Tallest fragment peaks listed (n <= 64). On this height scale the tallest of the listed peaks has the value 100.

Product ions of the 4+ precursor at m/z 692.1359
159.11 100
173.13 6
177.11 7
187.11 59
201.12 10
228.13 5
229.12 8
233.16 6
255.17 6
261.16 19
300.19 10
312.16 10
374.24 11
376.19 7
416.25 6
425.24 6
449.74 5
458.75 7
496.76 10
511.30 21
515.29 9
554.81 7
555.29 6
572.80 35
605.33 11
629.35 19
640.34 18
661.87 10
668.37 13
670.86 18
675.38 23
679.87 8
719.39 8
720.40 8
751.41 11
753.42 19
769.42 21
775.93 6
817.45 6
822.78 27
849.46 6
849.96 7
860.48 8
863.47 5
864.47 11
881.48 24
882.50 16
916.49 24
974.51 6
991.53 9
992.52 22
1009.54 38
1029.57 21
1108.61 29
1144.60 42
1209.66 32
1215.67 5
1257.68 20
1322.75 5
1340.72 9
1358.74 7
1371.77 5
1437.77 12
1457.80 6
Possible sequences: {"SVIPVRSDLTFLDLTVQQIEHLNK": "very strong, 99%"}
Mods: none
Mass error: +0.8 ppm
Explained intensity: 62%
Bonds covered: 15 of 23
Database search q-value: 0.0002
Annotation: 159.11 is a(2), 173.13 is int TV-CO, 187.11 is b(2), 201.12 is int TV, 228.13 is int VQ, 229.12 is int DL, 261.16 is y(2), 300.19 is b(3), 374.24 is y(3), 376.19 is int FLD, 496.76 is y(8)-NH3^2, 511.30 is y(4), 554.81 is y(9)^2, 555.29 is int PVRSD, 605.33 is y(10)^2, 640.34 is y(5), 661.87 is y(11)^2, 668.37 is int PVRSDL, 719.39 is y(12)^2, 753.42 is y(6), 775.93 is y(13)^2, 822.78 is y(21)^3, 849.46 is y(14)^2, 849.96 is y(14)^2 isotope, 860.48 is y(22)^3, 863.47 is y(7)-H2O, 864.47 is y(7)-NH3, 881.48 is y(7), 991.53 is y(8)-H2O, 992.52 is y(8)-NH3, 1009.54 is y(8), 1108.61 is y(9), 1209.66 is y(10), 1215.67 is b(11), 1322.75 is y(11), 1437.77 is y(12)

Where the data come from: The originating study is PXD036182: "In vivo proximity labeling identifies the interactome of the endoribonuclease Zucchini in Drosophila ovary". The sample comes from Drosophila melanogaster. Sample conditions: material: ovary; extract: streptavidin-enriched biotinylated peptides. Cleavage enzyme: trypsin. The mass spectrometer used was Orbitrap Eclipse, with HCD as the fragmentation method.